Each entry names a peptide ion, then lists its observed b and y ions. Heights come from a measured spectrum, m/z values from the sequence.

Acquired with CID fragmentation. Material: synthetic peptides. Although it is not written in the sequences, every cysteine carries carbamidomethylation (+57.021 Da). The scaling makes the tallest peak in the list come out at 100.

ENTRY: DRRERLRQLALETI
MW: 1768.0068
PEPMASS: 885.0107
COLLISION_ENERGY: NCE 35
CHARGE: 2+
m/z        Int.       label
--------------------------------
272.135    1          b2
362.192    1          y3
428.236    8          b3
472.282    1          y8++
475.276    1          y4
491.786    2          b7++
546.313    1          y5
557.279    1          b4
612.358    1          b9++
659.397    2          y6
671.396    1          y11++
704.418    3          b11++
713.380    4          b5
749.447    10         y12++
768.940    11         b12++
787.456    4          y7
819.463    68         b13++
827.497    100        y13++
943.557    3          y8
982.565    2          b7
1056.641   4          y9
1110.624   1          b8
1212.742   12         y10
1223.708   1          b9
1294.745   1          b10
1341.785   7          y11
1407.829   1          b11
1497.886   2          y12
1653.987   1          y13

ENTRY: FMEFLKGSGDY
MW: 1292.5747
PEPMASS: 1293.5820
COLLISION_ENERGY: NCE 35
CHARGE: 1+
m/z        Int.       label
--------------------------------
408.159    17         b3
441.162    1          y4
498.183    3          y5
555.227    15         b4
626.278    49         y6
668.311    36         b5
739.362    23         y7
796.406    11         b6
853.428    32         b7
886.430    21         y8
940.460    33         b8
997.481    18         b9
1015.473   14         y9
1112.508   100        b10
1146.514   3          y10

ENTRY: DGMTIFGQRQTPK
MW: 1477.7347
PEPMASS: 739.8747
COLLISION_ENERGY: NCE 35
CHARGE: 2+
m/z        Int.       label
--------------------------------
244.166    9          y2
304.096    2          b3
345.213    2          y3
379.219    1          y6++
405.144    4          b4
407.730    1          y7++
473.272    3          y4
481.264    5          y8++
503.742    1          b9++
518.228    2          b5
537.806    2          y9++
567.772    1          b10++
588.330    6          y10++
618.296    1          b11++
629.373    7          y5
653.850    2          y11++
665.296    3          b6
666.822    2          b12++
682.361    100        y12++
722.318    17         b7
757.432    2          y6
814.453    23         y7
850.376    1          b8
961.521    32         y8
1006.477   4          b9
1074.605   6          y9
1134.536   4          b10
1175.653   3          y10
1235.584   32         b11
1306.694   1          y11
1332.636   1          b12
1363.715   1          y12

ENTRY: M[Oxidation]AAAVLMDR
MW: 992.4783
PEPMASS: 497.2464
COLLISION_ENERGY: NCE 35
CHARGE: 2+
m/z        Int.       label
--------------------------------
175.119    4          y1
219.080    48         b2
290.117    45         b3
290.146    45         y2
317.173    1          y5++
361.154    39         b4
388.210    1          y7++
421.186    33         y3
423.729    4          y8++
460.222    40         b5
534.270    82         y4
573.307    14         b6
633.339    70         y5
704.347    100        b7
704.376    100        y6
775.413    62         y7
819.374    3          b8
846.450    15         y8

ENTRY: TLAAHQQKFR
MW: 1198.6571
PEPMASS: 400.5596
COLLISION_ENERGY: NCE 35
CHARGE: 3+
m/z        Int.       label
--------------------------------
175.119    2          y1
215.139    14         b2
225.645    1          y3++
247.640    1          b5++
286.176    2          b3
311.669    1          b6++
322.187    1          y2
353.703    1          y5++
357.213    1          b4
375.698    1          b7++
422.233    8          y6++
450.282    1          y3
457.751    12         y7++
493.270    100        y8++
513.280    1          b9++
549.812    7          y9++
578.341    1          y4
622.331    1          b6
706.399    1          y5
750.389    1          b7
843.458    1          y6

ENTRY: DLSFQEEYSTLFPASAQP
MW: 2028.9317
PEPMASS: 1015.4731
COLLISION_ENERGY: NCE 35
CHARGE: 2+
m/z        Int.       label
--------------------------------
316.150    1          b3
463.219    1          b4
473.235    1          y5
570.288    77         y6
591.277    2          b5
717.357    49         y7
720.320    6          b6
830.441    8          y8
849.362    8          b7
931.488    18         y9
1099.458   13         b9
1181.584   9          y11
1200.505   11         b10
1310.626   3          y12
1313.590   42         b11
1439.669   5          y13
1460.658   100        b12
1567.728   2          y14
1714.796   1          y15
1786.817   4          b16
1914.876   1          b17
1914.912   1          y17

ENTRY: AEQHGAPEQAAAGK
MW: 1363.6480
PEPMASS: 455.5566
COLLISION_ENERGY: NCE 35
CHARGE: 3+
m/z        Int.       label
--------------------------------
138.089    1          y3++
147.113    1          y1
201.087    4          b2
204.134    2          y2
209.126    1          y5++
273.156    3          y6++
275.171    5          y3
297.635    4          b6++
329.146    1          b3
337.677    2          y7++
346.162    26         b7++
346.208    26         y4
386.203    100        y8++
410.683    28         b8++
417.246    33         y5
421.722    2          y9++
450.233    1          y10++
466.204    6          b4
474.712    18         b9++
510.231    14         b10++
518.762    2          y11++
523.226    2          b5
545.304    27         y6
545.749    27         b11++
581.268    3          b12++
582.791    11         y12++
594.263    55         b6
609.779    1          b13++
647.313    2          y13++
674.347    4          y7
691.316    1          b7
771.400    7          y8
820.358    5          b8
842.437    1          y9
899.458    1          y10
948.417    1          b9
1090.491   1          b11

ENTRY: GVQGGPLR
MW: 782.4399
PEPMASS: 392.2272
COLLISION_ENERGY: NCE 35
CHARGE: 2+
m/z        Int.       label
--------------------------------
157.097    9          b2
175.119    2          y1
221.642    1          y4++
250.153    1          y5++
285.156    23         b3
288.203    1          y2
314.182    100        y6++
342.177    8          b4
363.716    4          y7++
385.256    5          y3
399.199    1          b5
442.277    11         y4
496.251    1          b6
499.299    49         y5
609.336    1          b7
627.357    14         y6

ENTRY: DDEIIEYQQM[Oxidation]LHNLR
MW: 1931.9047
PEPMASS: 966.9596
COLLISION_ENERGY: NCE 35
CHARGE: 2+
m/z        Int.       label
--------------------------------
288.203    4          y2
360.104    31         b3
402.246    35         y3
464.245    1          y7++
473.188    37         b4
528.274    1          y8++
539.305    65         y4
586.272    17         b5
609.806    7          y9++
652.389    40         y5
674.327    21         y10++
715.314    23         b6
730.869    38         y11++
766.340    2          b12++
787.411    25         y12++
799.424    33         y6
851.933    48         y13++
878.378    20         b7
879.904    3          b14++
909.446    51         y14++
927.483    60         y7
1006.436   7          b8
1055.542   62         y8
1134.495   12         b9
1218.605   100        y9
1281.530   19         b10
1347.647   89         y10
1394.614   13         b11
1460.731   36         y11
1531.673   36         b12
1573.816   1          y12
1645.716   16         b13
1702.858   1          y13
1758.800   19         b14

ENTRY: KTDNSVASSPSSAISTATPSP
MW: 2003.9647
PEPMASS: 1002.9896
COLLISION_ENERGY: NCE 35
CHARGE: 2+
m/z        Int.       label
--------------------------------
300.155    17         y3
345.177    1          b3
401.203    14         y4
459.220    1          b4
472.240    7          y5
494.241    1          b10++
546.252    3          b5
573.288    2          y6
581.273    1          b12++
616.791    1          b13++
645.320    21         b6
660.320    16         y7
673.333    1          b14++
716.357    21         b7
767.373    2          b16++
773.404    6          y8
803.389    36         b8
844.441    27         y9
853.416    23         b18++
890.421    66         b9
901.942    6          b19++
931.473    5          y10
945.458    37         b20++
987.474    4          b10
1018.505   1          y11
1074.506   7          b11
1115.558   57         y12
1161.538   6          b12
1202.590   23         y13
1232.575   13         b13
1289.622   17         y14
1345.659   55         b14
1360.659   23         y15
1432.691   10         b15
1459.728   3          y16
1533.739   13         b16
1546.760   2          y17
1604.776   40         b17
1660.802   1          y18
1705.824   100        b18
1775.829   1          y19
1876.877   1          y20
1889.909   1          b20

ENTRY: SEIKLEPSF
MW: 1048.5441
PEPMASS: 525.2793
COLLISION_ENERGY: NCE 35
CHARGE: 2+
m/z        Int.       label
--------------------------------
166.086    20         y1
217.082    33         b2
253.118    8          y2
286.176    1          b5++
330.166    11         b3
350.171    88         y3
360.700    1          y6++
399.224    4          b7++
417.242    2          y7++
442.740    61         b8++
458.261    5          b4
479.214    10         y4
571.345    10         b5
592.298    6          y5
700.388    100        b6
720.393    18         y6
797.440    5          b7
833.477    55         y7
884.472    51         b8
962.519    1          y8

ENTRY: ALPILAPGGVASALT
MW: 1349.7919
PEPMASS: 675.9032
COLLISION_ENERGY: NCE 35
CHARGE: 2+
m/z        Int.       label
--------------------------------
233.150    1          y2
282.181    1          b3
304.187    1          y3
391.219    1          y4
395.265    10         b4
462.256    2          y5
508.349    34         b5
561.324    1          y6
579.386    87         b6
733.461    1          b8
772.420    100        y9
790.482    1          b9
843.457    49         y10
889.551    4          b10
956.541    11         y11
960.588    3          b11
1047.620   2          b12
1069.625   1          y12
1118.657   7          b13
1166.678   1          y13
1231.741   1          b14